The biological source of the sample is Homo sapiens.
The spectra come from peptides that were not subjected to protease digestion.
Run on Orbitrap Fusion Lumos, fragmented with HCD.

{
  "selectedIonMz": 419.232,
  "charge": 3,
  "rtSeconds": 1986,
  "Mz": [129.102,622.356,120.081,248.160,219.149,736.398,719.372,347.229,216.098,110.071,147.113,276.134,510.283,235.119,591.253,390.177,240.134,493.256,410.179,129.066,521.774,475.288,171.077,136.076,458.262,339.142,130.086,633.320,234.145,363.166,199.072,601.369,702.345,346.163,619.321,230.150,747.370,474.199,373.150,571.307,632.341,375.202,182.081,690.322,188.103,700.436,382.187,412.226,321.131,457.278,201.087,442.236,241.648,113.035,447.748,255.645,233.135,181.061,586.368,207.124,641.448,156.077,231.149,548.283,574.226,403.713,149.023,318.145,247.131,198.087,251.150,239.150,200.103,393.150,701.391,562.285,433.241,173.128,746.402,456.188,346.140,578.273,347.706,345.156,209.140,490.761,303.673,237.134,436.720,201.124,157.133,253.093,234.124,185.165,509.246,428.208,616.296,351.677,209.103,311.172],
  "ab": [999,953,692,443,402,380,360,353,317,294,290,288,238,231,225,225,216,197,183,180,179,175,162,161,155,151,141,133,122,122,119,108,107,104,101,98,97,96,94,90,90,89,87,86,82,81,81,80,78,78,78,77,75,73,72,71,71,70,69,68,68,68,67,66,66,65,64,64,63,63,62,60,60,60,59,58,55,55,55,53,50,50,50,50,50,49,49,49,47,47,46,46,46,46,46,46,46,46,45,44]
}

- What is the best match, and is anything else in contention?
  1. KFPHLAEAQKS (99%)

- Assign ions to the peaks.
  y2 at 234.15, y4 at 433.24, y5 at 562.29, y6 at 633.32, y7 at 746.40, y8(2+) at 442.24, y9(2+) at 490.76, b4 at 510.28, b4(2+) at 255.65, b6(2+) at 347.71, b7(2+) at 412.23, b8(2+) at 447.75, y6-NH3 at 616.30, b4-NH3 at 493.26, b4-NH3(2+) at 247.13, b5-NH3(2+) at 303.67, b7-NH3(2+) at 403.71, Imm-H at 110.07, Imm-F at 120.08